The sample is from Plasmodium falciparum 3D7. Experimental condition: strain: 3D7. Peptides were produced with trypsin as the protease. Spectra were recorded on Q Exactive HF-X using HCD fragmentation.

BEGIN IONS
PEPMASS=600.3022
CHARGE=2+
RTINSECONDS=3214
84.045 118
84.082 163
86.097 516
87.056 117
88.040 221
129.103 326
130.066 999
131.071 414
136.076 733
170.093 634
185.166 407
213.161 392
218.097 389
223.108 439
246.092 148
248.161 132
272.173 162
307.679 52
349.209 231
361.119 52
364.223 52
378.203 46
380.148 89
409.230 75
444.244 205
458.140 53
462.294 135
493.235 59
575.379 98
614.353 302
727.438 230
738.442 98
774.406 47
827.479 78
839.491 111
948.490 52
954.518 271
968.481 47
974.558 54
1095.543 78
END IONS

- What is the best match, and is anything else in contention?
  - NMDTYLLTTK	firm, 99%

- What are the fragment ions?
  {"y2": 248.161, "y3": 349.209, "y4": 462.294, "y5": 575.379, "y6": 738.442, "y7": 839.491, "y8": 954.518, "b2": 246.092, "b3": 361.119, "y1-H2O": 129.103, "a1": 87.056, "a2": 218.097, "internal TYL": 378.203, "internal DTY": 380.148, "Imm-K-NH3": 84.082, "Imm-L/I": 86.097, "Imm-D": 88.040, "Imm-Y": 136.076}